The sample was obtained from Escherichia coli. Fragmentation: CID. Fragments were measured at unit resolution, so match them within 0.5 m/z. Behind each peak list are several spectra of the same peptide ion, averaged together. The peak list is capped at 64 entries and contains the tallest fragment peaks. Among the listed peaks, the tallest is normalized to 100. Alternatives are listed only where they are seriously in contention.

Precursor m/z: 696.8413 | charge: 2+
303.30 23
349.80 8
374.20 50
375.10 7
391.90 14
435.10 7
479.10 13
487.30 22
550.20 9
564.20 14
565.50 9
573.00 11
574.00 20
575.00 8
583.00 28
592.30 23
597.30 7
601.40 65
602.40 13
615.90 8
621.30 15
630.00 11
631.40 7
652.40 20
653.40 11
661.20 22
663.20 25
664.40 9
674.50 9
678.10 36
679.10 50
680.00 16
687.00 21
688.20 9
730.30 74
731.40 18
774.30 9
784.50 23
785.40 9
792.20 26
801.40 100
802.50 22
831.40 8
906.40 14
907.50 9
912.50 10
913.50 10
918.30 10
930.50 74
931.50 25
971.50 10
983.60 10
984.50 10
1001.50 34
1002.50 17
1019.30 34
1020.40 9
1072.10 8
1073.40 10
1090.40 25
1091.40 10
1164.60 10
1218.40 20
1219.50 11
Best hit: IDYAEAENLAQR, 99%
Mods: none
Annotation: {"y7": 801.40, "y6": 730.30, "y8": 930.50, "y5": 601.40, "y3": 374.20, "b9": 1019.30, "y9": 1001.50, "y10++": 583.00, "b7": 792.20, "b10": 1090.40, "b6": 663.20, "y8 isotope": 931.50, "b5": 592.30, "y2": 303.30, "y4": 487.30, "y7 isotope": 802.50, "b11": 1218.40, "y6 isotope": 731.40, "y9 isotope": 1002.50, "a5": 564.20, "b8": 906.40, "y5 isotope": 602.40, "b11 isotope": 1219.50, "y9-NH3": 984.50, "b10-NH3": 1073.40, "y10": 1164.60, "b10 isotope": 1091.40, "b9 isotope": 1020.40, "b8 isotope": 907.50, "b7-H2O": 774.30, "y3 isotope": 375.10, "a4": 435.10, "y11-H2O++": 631.40}